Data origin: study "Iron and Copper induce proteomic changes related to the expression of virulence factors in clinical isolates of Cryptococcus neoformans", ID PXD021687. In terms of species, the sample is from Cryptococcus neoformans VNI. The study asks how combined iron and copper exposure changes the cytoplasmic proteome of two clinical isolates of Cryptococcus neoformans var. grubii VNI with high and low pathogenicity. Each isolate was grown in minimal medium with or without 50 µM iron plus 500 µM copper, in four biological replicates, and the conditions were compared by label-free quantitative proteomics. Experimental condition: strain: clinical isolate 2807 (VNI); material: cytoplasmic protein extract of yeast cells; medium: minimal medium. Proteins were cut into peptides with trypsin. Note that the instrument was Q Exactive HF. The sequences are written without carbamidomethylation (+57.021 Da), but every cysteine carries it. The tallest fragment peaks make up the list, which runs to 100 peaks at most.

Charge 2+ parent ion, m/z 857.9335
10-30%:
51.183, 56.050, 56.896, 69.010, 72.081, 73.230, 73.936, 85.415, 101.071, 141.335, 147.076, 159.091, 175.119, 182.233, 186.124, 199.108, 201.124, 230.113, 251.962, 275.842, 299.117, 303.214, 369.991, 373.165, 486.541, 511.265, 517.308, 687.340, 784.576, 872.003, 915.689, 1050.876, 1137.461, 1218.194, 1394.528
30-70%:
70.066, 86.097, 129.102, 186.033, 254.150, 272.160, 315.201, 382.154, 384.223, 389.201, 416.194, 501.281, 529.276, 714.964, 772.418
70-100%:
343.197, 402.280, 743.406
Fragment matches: {"303.214": "y2", "402.280": "y3", "517.308": "y4", "743.406": "y6", "201.124": "b2", "272.160": "b3", "343.197": "b4", "529.276": "b5", "129.102": "y1-H2O", "254.150": "b3-H2O", "511.265": "b5-H2O", "315.201": "a4", "501.281": "a5", "230.113": "SAA internal", "373.165": "WW internal", "416.194": "SAAW internal", "70.066": "imm(P)", "72.081": "imm(V)", "86.097": "imm(L/I)", "101.071": "imm(Q)", "159.091": "imm(W)"}
Assignment: LSAAWWEQPEDVRK
Reliability: 99%
Elemental formula: C78H115N21O23
Explained intensity: 57%
Protein: Aminopeptidase 2 (CNAG_04009, J9VLP9)
Position in protein: 759-772
Species: Cryptococcus neoformans
Precursor neutral mass: 1713.852 Da